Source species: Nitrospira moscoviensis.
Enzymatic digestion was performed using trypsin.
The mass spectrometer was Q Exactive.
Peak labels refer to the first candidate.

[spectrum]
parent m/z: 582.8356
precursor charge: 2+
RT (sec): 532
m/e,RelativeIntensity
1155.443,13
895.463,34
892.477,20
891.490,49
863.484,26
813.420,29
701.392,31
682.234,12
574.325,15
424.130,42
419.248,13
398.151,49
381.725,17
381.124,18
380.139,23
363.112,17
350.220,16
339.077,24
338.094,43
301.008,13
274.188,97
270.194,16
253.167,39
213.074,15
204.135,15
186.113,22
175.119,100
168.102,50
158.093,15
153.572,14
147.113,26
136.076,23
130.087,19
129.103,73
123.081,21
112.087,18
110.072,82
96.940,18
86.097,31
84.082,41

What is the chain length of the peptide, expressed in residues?
The peptide is 10 residues long.

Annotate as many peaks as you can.
y1: 175.119
y2: 274.188
immonium H: 110.072
b8: 891.490
b2-17: 253.167
y8: 895.463
y6: 701.392
immonium L/I: 86.097
a8: 863.484
immonium R-17: 112.087
b7^2: 381.725
b2: 270.194
y1-17: 158.093
parent-17^2: 574.325

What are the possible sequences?
LRGHALNEVR (98%)

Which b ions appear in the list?
b2, b7 and b8.

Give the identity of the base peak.
The peak at m/z 175.119 comes from y1, that is, the last residue (R), charge 1+.

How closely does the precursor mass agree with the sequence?
The deviation from the calculated m/z of 582.8334 is +3.7 ppm.